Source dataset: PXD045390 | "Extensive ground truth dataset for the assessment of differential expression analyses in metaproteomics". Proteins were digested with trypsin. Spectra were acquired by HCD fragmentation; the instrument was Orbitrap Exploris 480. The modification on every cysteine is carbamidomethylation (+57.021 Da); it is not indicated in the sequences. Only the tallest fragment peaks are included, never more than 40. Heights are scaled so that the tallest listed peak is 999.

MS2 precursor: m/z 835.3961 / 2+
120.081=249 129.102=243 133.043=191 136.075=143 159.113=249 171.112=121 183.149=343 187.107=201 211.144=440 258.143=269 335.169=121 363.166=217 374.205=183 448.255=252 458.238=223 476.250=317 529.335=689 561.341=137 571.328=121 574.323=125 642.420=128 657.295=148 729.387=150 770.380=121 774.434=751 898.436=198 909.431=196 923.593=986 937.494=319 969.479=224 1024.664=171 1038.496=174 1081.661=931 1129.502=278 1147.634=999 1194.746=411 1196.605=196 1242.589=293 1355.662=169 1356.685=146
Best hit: SDGDVTTVAWWSAFK
Confidence: 0.60
Neutral mass: 1668.778 Da
Peak assignments: 120.081 [immonium F] | 129.102 [y1-H2O] | 1196.605 [y10]
Apparently also in the isolation window: GDIYHALQACLIPLYPATGSLTK, 3+, precursor 834.78. Ions: 657.295 [b6] | 770.380 [b7] | 774.434 [y8] | 898.436 [b8] | 937.494 [y9] | 969.479 [b9] | 1129.502 [b10] | 1147.634 [y11] | 1242.589 [b11]